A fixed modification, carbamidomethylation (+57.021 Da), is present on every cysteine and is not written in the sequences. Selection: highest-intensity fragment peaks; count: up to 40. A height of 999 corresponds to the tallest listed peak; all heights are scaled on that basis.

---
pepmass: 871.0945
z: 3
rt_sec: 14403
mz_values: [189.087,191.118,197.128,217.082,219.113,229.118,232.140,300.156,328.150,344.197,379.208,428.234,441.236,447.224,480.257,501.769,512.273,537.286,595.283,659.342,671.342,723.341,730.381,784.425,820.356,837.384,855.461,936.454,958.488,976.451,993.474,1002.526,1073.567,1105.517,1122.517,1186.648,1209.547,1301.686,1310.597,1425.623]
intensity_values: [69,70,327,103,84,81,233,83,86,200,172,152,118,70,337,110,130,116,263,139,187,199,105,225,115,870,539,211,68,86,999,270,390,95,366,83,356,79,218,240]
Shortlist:
1. PVFPTELAFALDTSEGVNQDTFGR	secure, 99%
Chemical formula: C117H175N29O39; Calculated monoisotopic mass: 2610.2602 Da; Mass error: +0.6 ppm; Bonds covered: 19 of 23; Order taken from the database: P1-V2, P4-E6, G23-R24
Labelled peaks:
* 189.09 = int(TS)
* 191.12 = int(AF-CO)
* 197.13 = b2
* 217.08 = int(DT)
* 219.11 = int(AF)
* 229.12 = int(LD)
* 232.14 = y2
* 300.16 = int(ALD)
* 328.15 = int(PTE)
* 344.20 = b3
* 379.21 = y3
* 441.24 = int(PTEL)
* 447.22 = int(FALD)
* 480.26 = y4
* 512.27 = int(PTELA)
* 595.28 = y5
* 659.34 = int(PTELAF)
* 671.34 = b6
* 723.34 = y6
* 784.43 = b7
* 820.36 = y7-NH3
* 837.38 = y7
* 855.46 = b8
* 936.45 = y8
* 976.45 = y9-NH3
* 993.47 = y9
* 1002.53 = b9
* 1073.57 = b10
* 1122.52 = y10
* 1186.65 = b11
* 1209.55 = y11
* 1301.69 = b12
* 1310.60 = y12
* 1425.62 = y13

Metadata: The biological source of the sample is Homo sapiens. Conditions of this sample: material: high-grade serous ovarian tumour tissue; clinical group: high-grade serous ovarian cancer. Fragmentation: HCD.